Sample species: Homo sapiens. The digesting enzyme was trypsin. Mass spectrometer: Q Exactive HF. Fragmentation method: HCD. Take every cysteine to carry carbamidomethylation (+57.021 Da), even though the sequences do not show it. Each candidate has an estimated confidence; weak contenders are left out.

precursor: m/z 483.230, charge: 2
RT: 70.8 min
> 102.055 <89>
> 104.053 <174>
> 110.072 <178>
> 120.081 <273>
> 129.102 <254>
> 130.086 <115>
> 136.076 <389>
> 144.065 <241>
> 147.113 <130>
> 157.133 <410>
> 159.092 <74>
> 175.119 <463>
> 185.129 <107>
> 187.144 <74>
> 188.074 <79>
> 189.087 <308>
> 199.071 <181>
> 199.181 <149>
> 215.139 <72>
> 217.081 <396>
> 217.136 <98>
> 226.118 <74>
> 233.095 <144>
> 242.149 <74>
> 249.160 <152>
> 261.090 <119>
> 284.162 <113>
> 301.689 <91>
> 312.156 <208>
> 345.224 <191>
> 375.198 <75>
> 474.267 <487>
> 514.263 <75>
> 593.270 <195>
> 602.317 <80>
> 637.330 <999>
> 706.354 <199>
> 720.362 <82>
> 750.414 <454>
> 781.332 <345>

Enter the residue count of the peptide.
Residues: 9.

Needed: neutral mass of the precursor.
Result 964.445 Da; calc: (m/z − 1.00728) × 2.

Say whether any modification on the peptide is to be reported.
None to report.

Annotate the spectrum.
175.12  y(1) +R
593.27  y(5)
781.33  y(7) +GM
185.13  b(2) +AI
242.15  b(3) +G
157.13  a(2)
104.05  imm(M)

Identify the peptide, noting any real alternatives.
1. AIGMADMTR | 0.98

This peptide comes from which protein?
Phosphatidate phosphatase LPIN1 (LPIN1, Q14693), residues 726 to 734 (shared; other genes: 1).

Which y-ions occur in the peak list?
y1, y5 and y7.